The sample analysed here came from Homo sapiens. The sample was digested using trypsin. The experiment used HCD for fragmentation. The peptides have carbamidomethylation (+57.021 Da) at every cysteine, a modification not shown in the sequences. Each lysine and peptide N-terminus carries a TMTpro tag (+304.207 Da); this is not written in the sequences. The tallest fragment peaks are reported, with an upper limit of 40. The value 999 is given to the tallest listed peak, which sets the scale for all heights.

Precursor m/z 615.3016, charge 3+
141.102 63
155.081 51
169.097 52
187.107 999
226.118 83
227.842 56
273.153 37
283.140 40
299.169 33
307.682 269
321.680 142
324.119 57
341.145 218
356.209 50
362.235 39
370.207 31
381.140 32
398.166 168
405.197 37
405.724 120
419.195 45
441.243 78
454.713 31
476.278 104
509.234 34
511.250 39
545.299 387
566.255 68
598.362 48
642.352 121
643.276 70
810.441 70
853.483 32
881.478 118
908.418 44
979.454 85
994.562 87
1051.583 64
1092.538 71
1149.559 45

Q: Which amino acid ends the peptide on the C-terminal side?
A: The residue is alanine (A).

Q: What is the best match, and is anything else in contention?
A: GNS(ph)PPAALGPQDPAPA
Confidence: 99%
Other contenders: -

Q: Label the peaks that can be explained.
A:
- 155.081: internal-GP
- 169.097: y2-H2O
- 187.107: y2
- 226.118: internal-PQ
- 283.140: internal-GPQ
- 341.145: internal-PQD
- 362.235: b1
- 398.166: internal-GPQD
- 476.278: b2
- 509.234: internal-PQDPA
- 545.299: b3-H3PO4
- 642.352: b4-H3PO4
- 643.276: b3
- 810.441: b6-H3PO4
- 881.478: b7-H3PO4
- 908.418: b6
- 979.454: b7
- 994.562: b8-H3PO4
- 1051.583: b9-H3PO4
- 1092.538: b8
- 1149.559: b9